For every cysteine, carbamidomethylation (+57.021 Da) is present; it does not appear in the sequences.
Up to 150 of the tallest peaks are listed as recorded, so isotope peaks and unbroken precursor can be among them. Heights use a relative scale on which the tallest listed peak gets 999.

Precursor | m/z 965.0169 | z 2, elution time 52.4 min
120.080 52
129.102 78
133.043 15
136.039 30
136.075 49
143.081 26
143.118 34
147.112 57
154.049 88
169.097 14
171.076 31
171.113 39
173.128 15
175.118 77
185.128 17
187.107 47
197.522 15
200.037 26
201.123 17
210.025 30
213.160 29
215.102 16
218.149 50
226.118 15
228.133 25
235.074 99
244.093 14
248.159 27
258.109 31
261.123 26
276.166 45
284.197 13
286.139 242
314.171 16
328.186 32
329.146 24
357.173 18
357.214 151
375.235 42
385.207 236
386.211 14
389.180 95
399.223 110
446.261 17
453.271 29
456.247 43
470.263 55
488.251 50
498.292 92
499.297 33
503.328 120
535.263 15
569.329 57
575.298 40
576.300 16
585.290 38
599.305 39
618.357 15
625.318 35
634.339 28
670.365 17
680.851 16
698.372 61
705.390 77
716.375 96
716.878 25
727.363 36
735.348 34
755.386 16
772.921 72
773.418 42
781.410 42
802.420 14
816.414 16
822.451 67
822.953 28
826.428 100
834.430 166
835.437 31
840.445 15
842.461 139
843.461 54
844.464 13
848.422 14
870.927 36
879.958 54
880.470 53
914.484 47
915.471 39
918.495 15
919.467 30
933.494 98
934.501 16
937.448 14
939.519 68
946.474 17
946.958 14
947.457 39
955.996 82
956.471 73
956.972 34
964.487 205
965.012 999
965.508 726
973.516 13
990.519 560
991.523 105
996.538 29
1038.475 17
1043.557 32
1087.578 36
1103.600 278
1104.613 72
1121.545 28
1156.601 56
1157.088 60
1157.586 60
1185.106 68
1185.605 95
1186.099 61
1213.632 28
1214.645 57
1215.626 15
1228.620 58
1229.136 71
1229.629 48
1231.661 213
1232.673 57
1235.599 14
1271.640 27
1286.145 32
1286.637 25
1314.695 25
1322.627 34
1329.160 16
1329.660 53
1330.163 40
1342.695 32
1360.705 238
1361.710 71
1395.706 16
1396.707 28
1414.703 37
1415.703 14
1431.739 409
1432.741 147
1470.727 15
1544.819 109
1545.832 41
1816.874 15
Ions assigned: {"175.118": "y_1 +R", "276.166": "y_2 +T", "375.235": "y_3 +V", "503.328": "y_4 +K", "618.357": "y_5 +D", "705.390": "y_6 +S", "834.430": "y_7 +E", "933.494": "y_8 +V", "990.519": "y_9 +G", "1103.600": "y_10 +L", "1231.661": "y_11 +Q", "1360.705": "y_12 +E", "680.851": "y_12²⁺", "1431.739": "y_13 +A", "716.375": "y_13²⁺", "1544.819": "y_14 +I", "772.921": "y_14²⁺", "822.451": "y_15²⁺ +V", "879.958": "y_16²⁺ +D", "915.471": "y_17²⁺ +A", "171.113": "b_2 +VA", "286.139": "b_3 +D", "385.207": "b_4 +V", "498.292": "b_5 +I", "569.329": "b_6 +A", "698.372": "b_7 +E", "826.428": "b_8 +Q", "939.519": "b_9 +L", "996.538": "b_10 +G", "816.414": "y_7-H2O", "1214.645": "y_11-NH3", "1342.695": "y_12-H2O", "1414.703": "y_13-NH3", "143.118": "a_2", "357.214": "a_4", "965.012": "prec²⁺", "173.128": "internal VT-CO", "185.128": "internal IA", "187.107": "internal DV-CO", "201.123": "internal VT", "213.160": "internal VI", "215.102": "internal DV", "258.109": "internal EQ", "284.197": "internal VIA", "314.171": "internal IAE", "328.186": "internal DVI", "329.146": "internal AEQ", "399.223": "internal ADVI", "386.211": "b_4 isotope", "499.297": "b_5 isotope", "716.878": "y_13²⁺ isotope", "773.418": "y_14²⁺ isotope", "822.953": "y_15²⁺ isotope", "835.437": "y_7 isotope", "934.501": "y_8 isotope", "965.508": "prec²⁺ isotope", "991.523": "y_9 isotope", "1104.613": "y_10 isotope", "1232.673": "y_11 isotope", "1361.710": "y_12 isotope", "1415.703": "y_13-NH3 isotope", "1432.741": "y_13 isotope", "1545.832": "y_14 isotope"}
Putative IDs:
1. VADVIAEQLGVESDKVTR: 0.99
Elemental formula: C82H141N23O30 | Precursor mass error: -1.2 ppm | Intensity explained: 67% | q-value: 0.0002 | Precursor neutral mass: 1928.019 Da | Residues the ladder does not order: none

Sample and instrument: Digestion: trypsin. Fragment ions were generated by HCD.